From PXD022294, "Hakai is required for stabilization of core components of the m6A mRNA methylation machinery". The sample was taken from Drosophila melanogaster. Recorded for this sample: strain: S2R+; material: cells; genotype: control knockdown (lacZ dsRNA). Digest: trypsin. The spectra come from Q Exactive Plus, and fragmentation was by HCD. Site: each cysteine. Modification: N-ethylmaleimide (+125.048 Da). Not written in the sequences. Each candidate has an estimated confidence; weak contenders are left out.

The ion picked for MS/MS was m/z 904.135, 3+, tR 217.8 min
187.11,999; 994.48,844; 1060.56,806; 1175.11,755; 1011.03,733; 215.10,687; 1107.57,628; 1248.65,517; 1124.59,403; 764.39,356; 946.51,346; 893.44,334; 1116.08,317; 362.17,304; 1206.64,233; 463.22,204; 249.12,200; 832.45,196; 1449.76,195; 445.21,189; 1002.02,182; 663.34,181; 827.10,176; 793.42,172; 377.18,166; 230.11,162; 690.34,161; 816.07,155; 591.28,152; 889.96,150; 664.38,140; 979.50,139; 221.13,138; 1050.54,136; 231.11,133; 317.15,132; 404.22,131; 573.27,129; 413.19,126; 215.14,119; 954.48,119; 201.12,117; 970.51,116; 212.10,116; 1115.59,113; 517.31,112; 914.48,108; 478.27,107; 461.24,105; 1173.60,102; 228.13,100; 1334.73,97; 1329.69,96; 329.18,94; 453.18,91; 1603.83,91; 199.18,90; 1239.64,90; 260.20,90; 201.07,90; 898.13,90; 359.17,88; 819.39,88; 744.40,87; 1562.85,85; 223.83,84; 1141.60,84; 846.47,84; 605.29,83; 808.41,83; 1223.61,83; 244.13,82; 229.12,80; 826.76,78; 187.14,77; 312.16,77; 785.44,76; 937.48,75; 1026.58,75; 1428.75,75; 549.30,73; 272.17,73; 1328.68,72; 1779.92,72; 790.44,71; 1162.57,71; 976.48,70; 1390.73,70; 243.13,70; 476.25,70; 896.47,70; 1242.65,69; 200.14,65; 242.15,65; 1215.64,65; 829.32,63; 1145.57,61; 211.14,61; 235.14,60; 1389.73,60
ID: DVFTQVEIDTLDKVITETNAW[+31.9898]LK
Match confidence: 0.90
Molecular formula: C121H192N28O42
Intensity explained: 75%
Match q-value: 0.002
Observed mass: 2709.383 Da
Residues whose order the peaks leave open: D1-V2, L22-K23
Peaks accounted for:
a_2: 187.11
y_8: 994.48
y_18²⁺: 1060.56
y_20²⁺: 1175.11
y_17²⁺: 1011.03
b_2: 215.10
y_9: 1107.57
y_21²⁺: 1248.65
y_19²⁺: 1124.59
y_6: 764.39
y_16²⁺: 946.51
y_7: 893.44
y_19-NH3²⁺: 1116.08
b_3: 362.17
y_10: 1206.64
b_4: 463.22
int. FT: 249.12
y_14²⁺: 832.45
y_12: 1449.76
b_4-H2O: 445.21
y_17-H2O²⁺: 1002.02
y_5: 663.34
int. FTQ: 377.18
int. TQ: 230.11
b_6: 690.34
b_5: 591.28
y_15²⁺: 889.96
int. FT-CO: 221.13
int. FT-H2O: 231.11
b_5-H2O: 573.27
int. TL: 215.14
int. VE-CO: 201.12
int. TQ-H2O: 212.10
y_19-H2O²⁺: 1115.59
y_3: 478.27
y_3-NH3: 461.24
int. QV: 228.13
y_11: 1334.73
int. TQV: 329.18
b_14: 1603.83
y_21-H2O²⁺: 1239.64
y_2: 260.20
precursor-H2O³⁺: 898.13
int. FTQ-H2O: 359.17
b_7: 819.39
y_13: 1562.85
int. DK: 244.13
int. VE: 229.12
int. TL-CO: 187.14
y_4: 549.30
y_8-H2O: 976.48
int. EI: 243.13
int. VFTQ: 476.25
int. QV-CO: 200.14